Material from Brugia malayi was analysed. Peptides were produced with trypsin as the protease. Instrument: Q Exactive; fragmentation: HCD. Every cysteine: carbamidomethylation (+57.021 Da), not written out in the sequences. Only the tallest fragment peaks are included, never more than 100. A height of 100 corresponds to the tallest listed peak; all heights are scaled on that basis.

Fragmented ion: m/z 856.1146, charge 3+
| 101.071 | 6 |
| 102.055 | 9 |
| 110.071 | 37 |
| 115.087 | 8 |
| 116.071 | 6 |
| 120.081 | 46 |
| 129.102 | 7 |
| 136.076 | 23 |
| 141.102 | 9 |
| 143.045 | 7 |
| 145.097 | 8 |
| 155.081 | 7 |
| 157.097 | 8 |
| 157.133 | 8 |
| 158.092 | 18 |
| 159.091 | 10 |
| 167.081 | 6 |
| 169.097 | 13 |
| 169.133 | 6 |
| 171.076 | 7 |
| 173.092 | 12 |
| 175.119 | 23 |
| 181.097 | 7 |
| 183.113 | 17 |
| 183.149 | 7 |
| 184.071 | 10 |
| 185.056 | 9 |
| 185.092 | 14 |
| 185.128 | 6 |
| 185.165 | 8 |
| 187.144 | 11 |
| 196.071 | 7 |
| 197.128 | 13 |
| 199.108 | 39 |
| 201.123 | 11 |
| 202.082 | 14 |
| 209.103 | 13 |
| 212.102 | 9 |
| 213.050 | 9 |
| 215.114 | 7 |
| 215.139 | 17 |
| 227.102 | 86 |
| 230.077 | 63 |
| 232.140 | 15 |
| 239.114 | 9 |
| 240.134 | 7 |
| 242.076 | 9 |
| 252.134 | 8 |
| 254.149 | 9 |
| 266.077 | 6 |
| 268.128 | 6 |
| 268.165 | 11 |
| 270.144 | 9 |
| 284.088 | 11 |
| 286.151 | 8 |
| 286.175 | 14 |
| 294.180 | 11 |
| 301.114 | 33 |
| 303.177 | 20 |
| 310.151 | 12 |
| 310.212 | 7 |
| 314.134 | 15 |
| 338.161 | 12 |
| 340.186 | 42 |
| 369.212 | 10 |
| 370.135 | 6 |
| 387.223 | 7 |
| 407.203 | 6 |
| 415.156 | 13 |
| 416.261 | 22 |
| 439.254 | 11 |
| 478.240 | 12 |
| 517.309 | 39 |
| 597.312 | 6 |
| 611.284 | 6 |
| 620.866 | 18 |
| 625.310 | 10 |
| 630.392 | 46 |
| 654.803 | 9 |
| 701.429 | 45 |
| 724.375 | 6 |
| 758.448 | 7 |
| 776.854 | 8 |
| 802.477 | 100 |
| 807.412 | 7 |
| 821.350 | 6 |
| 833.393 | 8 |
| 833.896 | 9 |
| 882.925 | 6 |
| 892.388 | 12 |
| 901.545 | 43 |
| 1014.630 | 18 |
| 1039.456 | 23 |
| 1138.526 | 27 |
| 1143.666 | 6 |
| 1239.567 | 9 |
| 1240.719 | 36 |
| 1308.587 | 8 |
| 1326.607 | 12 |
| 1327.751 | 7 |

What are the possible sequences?
NDANPATHAFVTSPELVTALTLAGR (confident)

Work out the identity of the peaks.
175.119 -> y1 | 232.140 -> y2 | 303.177 -> y3 | 416.261 -> y4 | 517.309 -> y5 | 630.392 -> y6 | 701.429 -> y7 | 802.477 -> y8 | 901.545 -> y9 | 1014.630 -> y10 | 1143.666 -> y11 | 1240.719 -> y12 | 620.866 -> y12^2 | 1327.751 -> y13 | 230.077 -> b2 | 301.114 -> b3 | 415.156 -> b4 | 821.350 -> b8 | 892.388 -> b9 | 1039.456 -> b10 | 1138.526 -> b11 | 1239.567 -> b12 | 1326.607 -> b13 | 776.854 -> b15^2 | 833.393 -> b16^2 | 882.925 -> b17^2 | 158.092 -> y1-NH3 | 215.114 -> y2-NH3 | 286.151 -> y3-NH3 | 213.050 -> b2-NH3 | 284.088 -> b3-NH3 | 611.284 -> b12-H2O^2 | 1308.587 -> b13-H2O | 654.803 -> b13-H2O^2 | 202.082 -> a2 | 141.102 -> internal-PA-CO | 145.097 -> internal-AT-CO | 155.081 -> internal-AT-H2O | 157.097 -> internal-SP-CO | 157.133 -> internal-AL-CO | 167.081 -> internal-SP-H2O | 169.097 -> internal-PA | 173.092 -> internal-AT | 183.113 -> internal-VT-H2O | 185.092 -> internal-SP | 185.128 -> internal-AL | 187.144 -> internal-LT-CO | 197.128 -> internal-LT-H2O | 199.108 -> internal-PE-CO | 201.123 -> internal-VT | 209.103 -> internal-HA | 212.102 -> internal-NP | 215.139 -> internal-LT | 227.102 -> internal-PE | 239.114 -> internal-TH | 252.134 -> internal-PAT-H2O | 268.165 -> internal-TAL-H2O | 270.144 -> internal-PAT | 286.175 -> internal-TAL | 310.151 -> internal-ATH | 314.134 -> internal-SPE | 340.186 -> internal-PEL | 387.223 -> internal-TALT | 407.203 -> internal-PATH | 439.254 -> internal-PELV | 478.240 -> internal-PATHA | 625.310 -> internal-PATHAF | 102.055 -> immonium E | 110.071 -> immonium H | 120.081 -> immonium F | 833.896 -> b16^2 M+1

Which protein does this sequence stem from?
Aconitate hydratase, mitochondrial (bma-aco-2.5, A0A0J9Y9D6), residues 476 to 500.

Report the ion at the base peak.
m/z 802.477 corresponds to y8, i.e. the last 8 residues (TALTLAGR), charge 1+.

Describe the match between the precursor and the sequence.
Expected m/z 856.1135; deviation +1.3 ppm.